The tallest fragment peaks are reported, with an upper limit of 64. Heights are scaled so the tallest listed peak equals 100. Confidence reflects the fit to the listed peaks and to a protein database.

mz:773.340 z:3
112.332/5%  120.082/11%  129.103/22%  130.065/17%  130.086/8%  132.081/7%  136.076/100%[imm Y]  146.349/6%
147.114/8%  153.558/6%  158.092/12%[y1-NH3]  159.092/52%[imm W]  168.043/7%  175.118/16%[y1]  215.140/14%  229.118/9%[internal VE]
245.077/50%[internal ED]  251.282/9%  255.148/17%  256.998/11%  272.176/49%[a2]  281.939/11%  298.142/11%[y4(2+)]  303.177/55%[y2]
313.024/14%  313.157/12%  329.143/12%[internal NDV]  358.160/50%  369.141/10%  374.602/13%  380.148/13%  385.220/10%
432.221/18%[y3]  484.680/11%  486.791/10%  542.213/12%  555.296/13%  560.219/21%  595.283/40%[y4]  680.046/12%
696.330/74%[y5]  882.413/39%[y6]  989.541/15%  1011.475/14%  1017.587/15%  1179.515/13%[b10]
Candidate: WINDVEDSYGQQWTYEQR isolated at M+1
Assignment confidence: 30%
Runners-up: WINDVEDSYGQQ(deam)WTYEQR, 20%; WINDVEDSYGQ(deam)QWTYEQR, 20%; WIN(deam)DVEDSYGQQWTYEQR, 20%
Observed mass: 2316.998 Da (M+1 peak)

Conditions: The sample comes from Homo sapiens. Proteolytic enzyme: trypsin. Acquired with HCD fragmentation.